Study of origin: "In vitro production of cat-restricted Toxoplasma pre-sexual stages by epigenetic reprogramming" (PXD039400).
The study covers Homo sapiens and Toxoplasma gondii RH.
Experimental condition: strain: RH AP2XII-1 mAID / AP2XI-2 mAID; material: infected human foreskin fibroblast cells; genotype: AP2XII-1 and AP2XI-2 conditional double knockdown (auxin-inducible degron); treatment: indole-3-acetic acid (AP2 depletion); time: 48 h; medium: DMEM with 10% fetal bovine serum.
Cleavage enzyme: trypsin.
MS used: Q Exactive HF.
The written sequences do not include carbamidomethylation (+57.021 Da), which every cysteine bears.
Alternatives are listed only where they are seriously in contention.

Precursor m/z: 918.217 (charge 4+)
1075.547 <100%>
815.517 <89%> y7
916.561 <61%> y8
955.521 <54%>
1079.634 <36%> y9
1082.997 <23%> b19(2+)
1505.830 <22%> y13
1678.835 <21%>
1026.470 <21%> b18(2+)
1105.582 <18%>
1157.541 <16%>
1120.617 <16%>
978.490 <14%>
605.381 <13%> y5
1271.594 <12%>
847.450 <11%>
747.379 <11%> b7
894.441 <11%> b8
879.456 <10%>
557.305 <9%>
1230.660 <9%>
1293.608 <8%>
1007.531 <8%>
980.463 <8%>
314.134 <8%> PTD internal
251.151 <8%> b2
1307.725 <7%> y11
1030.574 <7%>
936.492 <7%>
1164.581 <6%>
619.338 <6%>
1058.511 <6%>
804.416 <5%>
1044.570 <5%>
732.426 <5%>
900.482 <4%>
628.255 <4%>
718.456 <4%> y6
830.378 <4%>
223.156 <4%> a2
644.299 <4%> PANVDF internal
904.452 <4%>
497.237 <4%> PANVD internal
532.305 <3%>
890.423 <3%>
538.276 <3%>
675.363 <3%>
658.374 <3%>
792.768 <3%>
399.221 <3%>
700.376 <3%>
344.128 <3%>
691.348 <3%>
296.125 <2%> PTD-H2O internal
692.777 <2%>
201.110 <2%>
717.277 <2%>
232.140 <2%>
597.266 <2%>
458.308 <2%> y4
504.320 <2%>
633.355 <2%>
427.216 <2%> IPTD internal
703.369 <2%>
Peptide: HLPANVDFPCALAYHQCGIPTDLYTPLFVLAR
Confidence: 90%
Other candidates: none in contention
Modified residues: only the fixed ones | Chemical formula: C169H253N43O45S2 | Monoisotopic mass: 3668.8272 Da | Intensity explained: 44% | Bond coverage: 12 of 31